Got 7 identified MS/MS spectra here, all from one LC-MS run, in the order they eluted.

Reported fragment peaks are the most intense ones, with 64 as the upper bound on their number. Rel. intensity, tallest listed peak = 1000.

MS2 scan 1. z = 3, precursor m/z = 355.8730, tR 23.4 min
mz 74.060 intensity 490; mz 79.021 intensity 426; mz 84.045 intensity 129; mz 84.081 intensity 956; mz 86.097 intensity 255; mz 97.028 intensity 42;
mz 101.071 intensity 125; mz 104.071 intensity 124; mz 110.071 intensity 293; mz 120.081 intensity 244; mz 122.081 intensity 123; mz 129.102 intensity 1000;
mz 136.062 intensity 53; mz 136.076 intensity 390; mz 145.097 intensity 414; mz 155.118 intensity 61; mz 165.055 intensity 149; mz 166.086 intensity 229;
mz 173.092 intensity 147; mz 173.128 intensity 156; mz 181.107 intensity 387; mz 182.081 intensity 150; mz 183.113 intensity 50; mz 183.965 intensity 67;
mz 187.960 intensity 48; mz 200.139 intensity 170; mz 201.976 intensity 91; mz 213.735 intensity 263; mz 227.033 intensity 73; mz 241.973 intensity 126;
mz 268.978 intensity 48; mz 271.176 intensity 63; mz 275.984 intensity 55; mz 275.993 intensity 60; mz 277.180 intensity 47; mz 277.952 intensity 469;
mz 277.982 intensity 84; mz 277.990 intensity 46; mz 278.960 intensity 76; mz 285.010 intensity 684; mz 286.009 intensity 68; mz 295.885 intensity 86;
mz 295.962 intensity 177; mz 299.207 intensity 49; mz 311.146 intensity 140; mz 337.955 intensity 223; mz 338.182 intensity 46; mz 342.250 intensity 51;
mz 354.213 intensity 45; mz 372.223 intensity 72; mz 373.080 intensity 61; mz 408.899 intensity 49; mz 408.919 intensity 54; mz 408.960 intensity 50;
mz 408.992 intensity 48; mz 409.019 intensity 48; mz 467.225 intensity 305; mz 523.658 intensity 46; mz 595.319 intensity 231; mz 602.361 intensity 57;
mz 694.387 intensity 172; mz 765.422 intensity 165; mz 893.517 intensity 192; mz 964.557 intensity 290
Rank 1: TAKAVKERY [99%]
Share of listed intensity explained: 37%
Species: Homo sapiens
Fragment assignments: a1 (74.060), immonium E-H2O (84.045), immonium K-NH3 (84.081), immonium Y (136.076), a2 (145.097), b2 (173.092), y1 (182.081), internal AKA (271.176), internal KAV (299.207), y2 (338.182), b4-H2O (354.213), b4 (372.223), y3 (467.225), y4 (595.319), y5 (694.387), y6 (765.422), y7 (893.517), y8 (964.557)

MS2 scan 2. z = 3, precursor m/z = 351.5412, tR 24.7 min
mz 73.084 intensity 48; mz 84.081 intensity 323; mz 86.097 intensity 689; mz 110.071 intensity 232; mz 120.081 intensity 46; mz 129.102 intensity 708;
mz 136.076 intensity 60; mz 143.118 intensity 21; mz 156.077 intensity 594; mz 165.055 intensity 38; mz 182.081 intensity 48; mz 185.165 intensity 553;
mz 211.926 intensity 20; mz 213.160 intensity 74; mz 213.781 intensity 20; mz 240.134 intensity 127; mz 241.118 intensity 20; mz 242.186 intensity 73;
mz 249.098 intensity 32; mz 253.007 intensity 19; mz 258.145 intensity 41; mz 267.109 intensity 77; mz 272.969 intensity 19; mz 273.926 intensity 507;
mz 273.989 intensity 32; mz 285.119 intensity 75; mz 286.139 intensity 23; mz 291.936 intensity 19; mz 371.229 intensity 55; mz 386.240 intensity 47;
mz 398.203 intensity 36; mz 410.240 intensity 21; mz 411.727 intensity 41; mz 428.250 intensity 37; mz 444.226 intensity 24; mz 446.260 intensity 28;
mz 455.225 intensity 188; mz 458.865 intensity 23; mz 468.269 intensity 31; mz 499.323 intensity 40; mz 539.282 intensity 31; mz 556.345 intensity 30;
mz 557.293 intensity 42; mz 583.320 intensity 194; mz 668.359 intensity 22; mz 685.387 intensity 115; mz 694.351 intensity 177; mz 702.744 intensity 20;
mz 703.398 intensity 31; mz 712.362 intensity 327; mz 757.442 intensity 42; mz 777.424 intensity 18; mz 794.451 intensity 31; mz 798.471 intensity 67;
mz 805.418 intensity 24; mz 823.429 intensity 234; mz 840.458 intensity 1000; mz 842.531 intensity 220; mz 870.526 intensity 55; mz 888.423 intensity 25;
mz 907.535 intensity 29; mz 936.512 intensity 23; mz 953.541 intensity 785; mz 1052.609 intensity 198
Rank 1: VIKEKGLEH [99%]
Share of listed intensity explained: 71%
Species: Homo sapiens
Fragment assignments: immonium K-NH3 (84.081), immonium L/I (86.097), immonium H (110.071), y1 (156.077), a2 (185.165), b2 (213.160), internal KE-H2O (240.134), internal IK (242.186), internal KE (258.145), y2-H2O (267.109), y2 (285.119), internal IKE (371.229), internal KEK (386.240), y3 (398.203), y7-H2O^2 (411.727), internal EKGL (428.250), y4 (455.225), y8-H2O^2 (468.269), internal IKEK (499.323), y5 (583.320), y6-H2O (694.351), y6 (712.362), y7-NH3 (823.429), y7 (840.458), y8-NH3 (936.512), y8 (953.541), precursor (1052.609)

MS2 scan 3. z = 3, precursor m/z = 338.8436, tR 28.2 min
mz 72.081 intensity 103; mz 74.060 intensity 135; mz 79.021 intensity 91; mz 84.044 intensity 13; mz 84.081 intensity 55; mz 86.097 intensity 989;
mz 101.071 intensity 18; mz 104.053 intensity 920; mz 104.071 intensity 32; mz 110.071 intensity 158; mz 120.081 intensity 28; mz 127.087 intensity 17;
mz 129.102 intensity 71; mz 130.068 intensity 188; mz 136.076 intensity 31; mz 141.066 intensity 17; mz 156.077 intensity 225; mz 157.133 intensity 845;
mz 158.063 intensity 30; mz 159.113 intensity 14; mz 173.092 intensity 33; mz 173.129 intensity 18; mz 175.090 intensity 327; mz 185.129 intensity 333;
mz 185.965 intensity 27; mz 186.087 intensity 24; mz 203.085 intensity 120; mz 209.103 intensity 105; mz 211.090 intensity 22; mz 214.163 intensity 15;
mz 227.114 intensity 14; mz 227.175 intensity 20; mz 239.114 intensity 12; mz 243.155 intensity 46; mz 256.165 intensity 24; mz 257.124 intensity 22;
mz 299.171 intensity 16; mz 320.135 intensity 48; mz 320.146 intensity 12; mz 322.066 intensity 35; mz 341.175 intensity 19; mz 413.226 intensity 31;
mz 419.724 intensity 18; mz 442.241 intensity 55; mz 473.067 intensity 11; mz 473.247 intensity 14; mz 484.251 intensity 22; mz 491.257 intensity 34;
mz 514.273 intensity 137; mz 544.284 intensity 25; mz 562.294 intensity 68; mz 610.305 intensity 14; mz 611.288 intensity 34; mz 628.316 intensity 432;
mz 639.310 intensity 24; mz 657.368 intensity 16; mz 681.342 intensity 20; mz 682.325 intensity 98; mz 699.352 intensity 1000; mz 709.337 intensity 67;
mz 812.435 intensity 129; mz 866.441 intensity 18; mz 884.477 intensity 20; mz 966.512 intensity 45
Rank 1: MAIANTRTH [99%]
Share of listed intensity explained: 81%
Species: Homo sapiens
Fragment assignments: immonium T (74.060), immonium L/I (86.097), immonium M (104.053), immonium H (110.071), y1 (156.077), internal AI-CO (157.133), a2 (175.090), internal AI (185.129), internal AN (186.087), b2 (203.085), y2-H2O (239.114), internal AIA (256.165), y2 (257.124), internal IAN (299.171), y6-H2O^2 (341.175), y3 (413.226), y8^2 (442.241), internal NTRT (473.247), y4 (514.273), y5-H2O (610.305), y5-NH3 (611.288), y5 (628.316), y6-H2O (681.342), y6-NH3 (682.325), y6 (699.352), y7 (812.435), y8-NH3 (866.441)

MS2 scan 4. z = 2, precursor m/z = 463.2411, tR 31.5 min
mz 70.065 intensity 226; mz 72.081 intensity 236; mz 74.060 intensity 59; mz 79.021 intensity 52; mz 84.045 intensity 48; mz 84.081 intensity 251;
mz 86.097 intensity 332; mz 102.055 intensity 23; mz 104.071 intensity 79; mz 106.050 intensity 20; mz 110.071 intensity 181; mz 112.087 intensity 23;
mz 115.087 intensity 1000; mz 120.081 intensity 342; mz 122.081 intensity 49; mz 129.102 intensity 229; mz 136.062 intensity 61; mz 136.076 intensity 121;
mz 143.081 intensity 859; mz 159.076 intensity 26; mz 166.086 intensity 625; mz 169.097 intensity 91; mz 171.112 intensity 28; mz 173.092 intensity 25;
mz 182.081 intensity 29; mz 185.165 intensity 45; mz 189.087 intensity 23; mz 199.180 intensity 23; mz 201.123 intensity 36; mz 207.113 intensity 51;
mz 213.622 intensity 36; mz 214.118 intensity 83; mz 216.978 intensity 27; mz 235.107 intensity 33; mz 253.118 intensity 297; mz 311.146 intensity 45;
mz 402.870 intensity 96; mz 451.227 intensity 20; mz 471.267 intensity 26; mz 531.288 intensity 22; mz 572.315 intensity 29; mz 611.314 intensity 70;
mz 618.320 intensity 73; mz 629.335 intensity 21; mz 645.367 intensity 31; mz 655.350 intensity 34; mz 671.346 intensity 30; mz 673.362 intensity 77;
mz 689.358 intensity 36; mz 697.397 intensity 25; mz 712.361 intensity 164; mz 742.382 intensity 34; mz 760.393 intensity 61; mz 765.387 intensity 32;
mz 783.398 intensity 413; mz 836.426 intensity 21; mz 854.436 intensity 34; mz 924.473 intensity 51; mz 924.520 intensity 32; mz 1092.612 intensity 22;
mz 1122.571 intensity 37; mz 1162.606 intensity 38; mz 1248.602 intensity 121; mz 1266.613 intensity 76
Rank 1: AAATRTTSF [99%]
Share of listed intensity explained: 59%
Species: Homo sapiens
Fragment assignments: immonium T (74.060), immonium R-NH3 (112.087), a2 (115.087), immonium F (120.081), b2 (143.081), y1 (166.086), internal AT (173.092), internal TS (189.087), b3 (214.118), y2-H2O (235.107), y2 (253.118), b5 (471.267), b6 (572.315), y5 (611.314), a7 (645.367), b7-H2O (655.350), b7 (673.362), y6 (712.361), b8-H2O (742.382), b8 (760.393), y7-H2O (765.387), y7 (783.398), y8-H2O (836.426), y8 (854.436)

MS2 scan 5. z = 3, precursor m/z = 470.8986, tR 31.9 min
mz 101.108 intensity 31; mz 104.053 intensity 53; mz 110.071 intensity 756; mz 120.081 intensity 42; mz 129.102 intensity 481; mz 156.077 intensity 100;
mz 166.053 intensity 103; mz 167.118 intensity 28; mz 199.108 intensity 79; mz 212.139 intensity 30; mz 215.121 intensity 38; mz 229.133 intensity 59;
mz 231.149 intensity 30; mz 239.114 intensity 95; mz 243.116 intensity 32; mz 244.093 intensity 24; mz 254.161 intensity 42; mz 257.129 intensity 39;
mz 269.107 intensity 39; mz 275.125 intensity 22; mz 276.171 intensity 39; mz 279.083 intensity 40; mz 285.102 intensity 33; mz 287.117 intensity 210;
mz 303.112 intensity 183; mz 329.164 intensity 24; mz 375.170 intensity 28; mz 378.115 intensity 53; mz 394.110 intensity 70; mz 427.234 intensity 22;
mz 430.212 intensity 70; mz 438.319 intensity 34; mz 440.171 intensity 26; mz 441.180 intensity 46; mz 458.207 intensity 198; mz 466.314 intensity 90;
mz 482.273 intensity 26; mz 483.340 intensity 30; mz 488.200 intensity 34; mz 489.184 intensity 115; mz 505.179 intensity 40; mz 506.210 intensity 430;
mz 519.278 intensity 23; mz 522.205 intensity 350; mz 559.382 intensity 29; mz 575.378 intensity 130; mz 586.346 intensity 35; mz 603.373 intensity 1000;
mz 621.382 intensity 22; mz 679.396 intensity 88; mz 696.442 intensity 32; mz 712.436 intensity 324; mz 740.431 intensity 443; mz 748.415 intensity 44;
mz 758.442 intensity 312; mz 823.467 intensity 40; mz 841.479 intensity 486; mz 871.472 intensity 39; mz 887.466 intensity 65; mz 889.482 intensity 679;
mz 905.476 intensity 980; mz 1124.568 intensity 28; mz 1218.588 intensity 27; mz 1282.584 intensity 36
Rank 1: KMMDPRVLHHM(ox) [90%]; or KMM(ox)DPRVLHHM [5%]
Share of listed intensity explained: 55%
Species: Homo sapiens
Fragment assignments (top candidate): a1 (101.108), immonium M (104.053), immonium H (110.071), y1 (166.053), y2-CH4SO (239.114), b2-NH3 (243.116), y2-H2O (285.102), y2 (303.112), internal MMD (378.115), y3 (440.171), internal PRVL (466.314), b4-H2O (488.200), b4-NH3 (489.184), b4 (506.210), internal PRVLH (603.373), internal PRVLHH (740.431), y7-CH4SO (841.479), y7 (905.476), y10-CH4SO (1218.588), y10 (1282.584)

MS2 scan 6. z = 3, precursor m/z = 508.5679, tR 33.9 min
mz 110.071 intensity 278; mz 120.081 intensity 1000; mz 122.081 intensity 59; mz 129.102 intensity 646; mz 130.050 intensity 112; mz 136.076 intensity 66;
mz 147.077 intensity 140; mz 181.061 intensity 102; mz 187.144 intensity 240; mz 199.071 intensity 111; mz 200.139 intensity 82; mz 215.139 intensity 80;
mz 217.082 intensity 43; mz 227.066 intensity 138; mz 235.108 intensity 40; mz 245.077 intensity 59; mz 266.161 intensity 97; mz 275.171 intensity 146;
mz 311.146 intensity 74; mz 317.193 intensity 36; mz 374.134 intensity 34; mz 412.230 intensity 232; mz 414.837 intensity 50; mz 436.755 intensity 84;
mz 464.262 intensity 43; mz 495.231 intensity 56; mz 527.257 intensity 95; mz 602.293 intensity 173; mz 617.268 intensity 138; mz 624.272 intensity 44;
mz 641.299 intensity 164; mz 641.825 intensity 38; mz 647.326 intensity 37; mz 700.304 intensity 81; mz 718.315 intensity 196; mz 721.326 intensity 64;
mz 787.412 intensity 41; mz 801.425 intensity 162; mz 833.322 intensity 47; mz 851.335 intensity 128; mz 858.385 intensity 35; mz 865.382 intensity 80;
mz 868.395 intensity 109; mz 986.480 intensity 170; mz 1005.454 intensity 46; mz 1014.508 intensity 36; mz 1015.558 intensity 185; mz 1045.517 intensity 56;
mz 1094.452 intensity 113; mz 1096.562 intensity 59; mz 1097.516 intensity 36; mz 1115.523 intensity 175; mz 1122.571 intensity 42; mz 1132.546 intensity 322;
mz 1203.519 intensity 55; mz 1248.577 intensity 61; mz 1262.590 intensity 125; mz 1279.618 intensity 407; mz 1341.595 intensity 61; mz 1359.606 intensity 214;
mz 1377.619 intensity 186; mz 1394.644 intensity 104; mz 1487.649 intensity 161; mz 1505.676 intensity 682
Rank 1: EDFSRTFNDHKQ [99%]
Share of listed intensity explained: 53%
Species: Homo sapiens
Fragment assignments: immonium H (110.071), immonium F (120.081), y1-NH3 (130.050), y1 (147.077), a2 (217.082), b2-H2O (227.066), internal FS (235.108), b2 (245.077), internal HK (266.161), y2 (275.171), b3-H2O (374.134), y3 (412.230), internal NDHK (495.231), y4 (527.257), b5-H2O (617.268), y5-NH3 (624.272), y5 (641.299), b6-H2O (718.315), b7-H2O (865.382), y8 (1045.517), b9-H2O (1094.452), y9-NH3 (1115.523), y9 (1132.546), y10-NH3 (1262.590), y10 (1279.618), b11-H2O (1359.606), b11 (1377.619), y11 (1394.644)

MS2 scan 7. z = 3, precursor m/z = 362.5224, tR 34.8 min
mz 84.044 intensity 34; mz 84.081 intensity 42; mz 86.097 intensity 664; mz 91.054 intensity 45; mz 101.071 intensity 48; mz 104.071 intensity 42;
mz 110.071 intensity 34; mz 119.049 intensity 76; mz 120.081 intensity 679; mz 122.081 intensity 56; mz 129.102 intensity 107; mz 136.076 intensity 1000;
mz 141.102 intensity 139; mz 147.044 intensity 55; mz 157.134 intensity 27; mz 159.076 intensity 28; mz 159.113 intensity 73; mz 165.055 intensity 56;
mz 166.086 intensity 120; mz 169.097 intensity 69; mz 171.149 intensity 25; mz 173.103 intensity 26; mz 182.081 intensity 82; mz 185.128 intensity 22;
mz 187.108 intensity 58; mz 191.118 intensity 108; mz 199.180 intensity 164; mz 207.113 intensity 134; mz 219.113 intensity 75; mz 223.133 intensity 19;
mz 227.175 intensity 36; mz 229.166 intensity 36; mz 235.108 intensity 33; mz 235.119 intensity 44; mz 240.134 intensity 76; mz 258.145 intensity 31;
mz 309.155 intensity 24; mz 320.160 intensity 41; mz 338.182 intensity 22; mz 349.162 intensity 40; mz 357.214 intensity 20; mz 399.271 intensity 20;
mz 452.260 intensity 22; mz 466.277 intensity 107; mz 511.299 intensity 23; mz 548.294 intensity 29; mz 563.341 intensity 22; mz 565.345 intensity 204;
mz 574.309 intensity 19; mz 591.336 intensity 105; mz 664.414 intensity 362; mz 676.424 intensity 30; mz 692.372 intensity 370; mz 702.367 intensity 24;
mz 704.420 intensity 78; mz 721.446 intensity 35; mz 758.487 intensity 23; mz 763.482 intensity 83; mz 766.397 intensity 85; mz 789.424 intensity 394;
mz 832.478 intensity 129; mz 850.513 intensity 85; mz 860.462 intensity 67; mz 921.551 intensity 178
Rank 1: FAAKPHNPGF [90%]
Share of listed intensity explained: 17%
Species: Homo sapiens
Fragment assignments: immonium K-NH3 (84.081), immonium H (110.071), immonium F (120.081), y1 (166.086), a2 (191.118), b2 (219.113), y3 (320.160), b7 (766.397)
Probable second peptide in the scan: YASVVVKRY, charge 3, m/z 362.21; its peaks: y1 (182.081), b2 (235.108), y2 (338.182), y3 (466.277), y4 (565.345), y5 (664.414), y6 (763.482), y7 (850.513), y8 (921.551)

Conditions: Species in the dataset: Homo sapiens and Human immunodeficiency virus 1. The peptides were analyzed without enzymatic digestion. For these measurements the instrument was Q Exactive HF.